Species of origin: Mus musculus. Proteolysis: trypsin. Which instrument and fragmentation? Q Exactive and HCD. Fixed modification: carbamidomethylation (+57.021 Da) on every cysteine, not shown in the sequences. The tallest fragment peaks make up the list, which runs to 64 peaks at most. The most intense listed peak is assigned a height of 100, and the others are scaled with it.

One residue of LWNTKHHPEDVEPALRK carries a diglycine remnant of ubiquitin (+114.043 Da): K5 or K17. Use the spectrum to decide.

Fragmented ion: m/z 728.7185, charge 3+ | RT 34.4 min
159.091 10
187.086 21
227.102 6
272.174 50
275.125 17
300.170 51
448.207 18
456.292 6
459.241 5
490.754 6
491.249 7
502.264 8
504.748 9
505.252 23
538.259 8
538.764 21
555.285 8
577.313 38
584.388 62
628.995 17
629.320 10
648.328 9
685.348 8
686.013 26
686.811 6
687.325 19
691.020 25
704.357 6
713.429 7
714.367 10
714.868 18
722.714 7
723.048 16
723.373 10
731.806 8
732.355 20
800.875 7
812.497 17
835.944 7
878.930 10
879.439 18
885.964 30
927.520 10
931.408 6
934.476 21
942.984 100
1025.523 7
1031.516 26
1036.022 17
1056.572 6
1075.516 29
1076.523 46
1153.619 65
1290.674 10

Looking at y10^2 at 577.313, y5 at 584.388 and y10 at 1153.619, the match is with K5, not with K17. The modification lies on K5, hence LWNTK[GG]HHPEDVEPALRK.

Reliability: 99%
Explained peaks: y5 = 584.39 | y6 = 713.43 | y7 = 812.50 | y8 = 927.52 | y9 = 1056.57 | y10 = 1153.62 | y10^2 = 577.31 | y11 = 1290.67 | y12^2 = 714.37 | y14^2 = 885.96 | y15^2 = 942.98 | y15^3 = 629.00 | y16^2 = 1036.02 | y16^3 = 691.02 | b2 = 300.17 | b7 = 1031.52 | b10^2 = 686.81 | b12^2 = 800.88 | y15-NH3^2 = 934.48 | a2 = 272.17 | parent-H2O^3 = 722.71 | parent-NH3^3 = 723.05 | internal PE = 227.10 | internal HH = 275.13 | immonium W = 159.09